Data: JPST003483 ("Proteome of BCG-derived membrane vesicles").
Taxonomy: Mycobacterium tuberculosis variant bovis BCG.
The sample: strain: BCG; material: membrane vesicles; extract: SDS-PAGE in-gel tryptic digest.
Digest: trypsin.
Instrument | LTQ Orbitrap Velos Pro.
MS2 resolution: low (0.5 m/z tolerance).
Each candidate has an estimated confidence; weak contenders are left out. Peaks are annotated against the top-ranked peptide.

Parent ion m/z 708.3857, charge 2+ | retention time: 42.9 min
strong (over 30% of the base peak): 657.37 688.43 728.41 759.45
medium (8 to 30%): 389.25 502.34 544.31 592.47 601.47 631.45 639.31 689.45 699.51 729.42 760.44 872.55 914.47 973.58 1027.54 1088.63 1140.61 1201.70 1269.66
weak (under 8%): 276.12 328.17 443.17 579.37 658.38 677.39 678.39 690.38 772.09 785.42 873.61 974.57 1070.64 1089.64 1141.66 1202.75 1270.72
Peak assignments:
y2 +EK 276.12
y3 +L 389.25
y4 +L 502.34
y5 +E 631.45
y6 +G 688.43
y7 +A 759.45
y8 +L 872.55
y9 +T 973.58
y10 +D 1088.63
y11 +L 1201.70
y11 2+ 601.47
b3 +DVL 328.17
b4 +D 443.17
b5 +T 544.31
b6 +L 657.37
b7 +A 728.41
b8 +G 785.42
b9 +E 914.47
b10 +L 1027.54
b11 +L 1140.61
b12 +E 1269.66
y10-H2O 1070.64
y11-H2O 2+ 592.47
b6-H2O 639.31
precursor-H2O 2+ 699.51
b6 isotope 658.38
y6 isotope 689.45
b7 isotope 729.42
y7 isotope 760.44
y8 isotope 873.61
y9 isotope 974.57
y10 isotope 1089.64
b11 isotope 1141.66
y11 isotope 1202.75
b12 isotope 1270.72
Call: DVLDTLAGELLEK
Reliability: secure, 99%
Competing matches: none found
Modifications: none
Calculated mass: 1414.7555 Da
Mass error: +0.9 ppm
Explained intensity: 96%
Source protein: ATP-dependent zinc metalloprotease FtsH (ftsH, P9WQN3)
Taxon: Mycobacterium tuberculosis
Observed mass: 1414.757 Da
Residues the ladder does not order: D1-V2